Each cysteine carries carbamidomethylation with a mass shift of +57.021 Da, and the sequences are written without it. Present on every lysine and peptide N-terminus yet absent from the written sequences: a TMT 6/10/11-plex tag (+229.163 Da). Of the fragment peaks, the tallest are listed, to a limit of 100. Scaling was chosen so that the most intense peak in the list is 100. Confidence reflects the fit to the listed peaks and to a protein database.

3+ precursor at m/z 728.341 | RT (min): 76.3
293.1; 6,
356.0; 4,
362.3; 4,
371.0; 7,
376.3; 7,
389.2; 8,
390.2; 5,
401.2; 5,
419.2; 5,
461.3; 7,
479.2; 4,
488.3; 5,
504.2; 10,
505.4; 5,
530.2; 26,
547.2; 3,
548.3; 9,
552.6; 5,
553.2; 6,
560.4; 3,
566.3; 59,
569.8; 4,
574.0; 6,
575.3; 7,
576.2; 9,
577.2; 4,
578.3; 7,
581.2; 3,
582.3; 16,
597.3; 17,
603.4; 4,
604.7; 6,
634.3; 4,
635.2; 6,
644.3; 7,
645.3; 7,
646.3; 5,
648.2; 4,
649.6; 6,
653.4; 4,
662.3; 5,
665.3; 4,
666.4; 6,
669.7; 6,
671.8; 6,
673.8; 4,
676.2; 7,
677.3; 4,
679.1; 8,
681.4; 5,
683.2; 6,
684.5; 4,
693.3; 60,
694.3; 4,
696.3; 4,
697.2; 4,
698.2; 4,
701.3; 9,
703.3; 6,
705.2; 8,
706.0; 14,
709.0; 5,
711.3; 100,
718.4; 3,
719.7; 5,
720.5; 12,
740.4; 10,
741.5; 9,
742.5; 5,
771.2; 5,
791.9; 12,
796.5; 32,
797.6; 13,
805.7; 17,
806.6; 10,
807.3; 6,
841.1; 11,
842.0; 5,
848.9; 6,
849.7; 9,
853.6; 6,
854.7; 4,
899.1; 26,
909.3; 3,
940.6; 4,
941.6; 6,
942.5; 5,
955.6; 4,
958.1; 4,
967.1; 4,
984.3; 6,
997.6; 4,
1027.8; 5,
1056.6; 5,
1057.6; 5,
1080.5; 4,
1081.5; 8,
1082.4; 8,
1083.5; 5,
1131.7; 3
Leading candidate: ADSAACCDYSLHVDITR
Confidence: 90%
Mods: only the fixed ones
Share of listed intensity explained: 13%
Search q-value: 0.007
Protein: Dihydropyrimidinase-related protein 4 (DPYSL4, O14531)
Residues: 127-143
Measured neutral mass: 2182.001 Da
Labelled peaks: 389.2 y3, 504.2 y4, 603.4 y5, 645.3 b5, 740.4 y6, 796.5 y13-H2O++, 805.7 y13++, 841.1 y14++, 853.6 y7, 854.7 y7 isotope, 940.6 y8, 1080.5 b8

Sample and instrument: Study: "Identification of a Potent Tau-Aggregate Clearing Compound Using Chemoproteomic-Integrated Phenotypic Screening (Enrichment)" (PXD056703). The sample derives from Homo sapiens. Digestion enzyme: trypsin. MS2 spectra: CID, acquired on Orbitrap Fusion Lumos. Fragment tolerance: 0.5 m/z.